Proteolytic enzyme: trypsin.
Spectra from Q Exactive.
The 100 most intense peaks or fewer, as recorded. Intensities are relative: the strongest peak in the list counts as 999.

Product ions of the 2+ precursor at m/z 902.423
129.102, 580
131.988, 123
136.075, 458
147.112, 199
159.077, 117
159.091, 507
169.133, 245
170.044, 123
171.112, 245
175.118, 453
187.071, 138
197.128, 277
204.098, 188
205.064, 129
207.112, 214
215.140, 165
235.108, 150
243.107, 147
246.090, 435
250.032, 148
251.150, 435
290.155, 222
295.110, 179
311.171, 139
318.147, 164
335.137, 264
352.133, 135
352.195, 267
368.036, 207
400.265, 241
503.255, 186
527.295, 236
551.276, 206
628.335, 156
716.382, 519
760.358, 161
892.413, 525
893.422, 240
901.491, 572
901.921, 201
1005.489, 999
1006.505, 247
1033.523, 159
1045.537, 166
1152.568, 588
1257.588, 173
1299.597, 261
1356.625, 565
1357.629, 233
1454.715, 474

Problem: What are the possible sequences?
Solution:
- HLTPADQELFM(+15.99)GIMNA | confident, 99%

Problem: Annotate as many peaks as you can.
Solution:
y2 204.098
y3 335.137
b2 251.150
b3 352.195
b8 892.413
b9 1005.489
b9²⁺ 503.255
b10 1152.568
b11 1299.597
b12 1356.625
y2-NH3 187.071
internal M(+15.99)GI 318.147
internal FM(+15.99)G 352.133
b8+i 893.422
b12+i 1357.629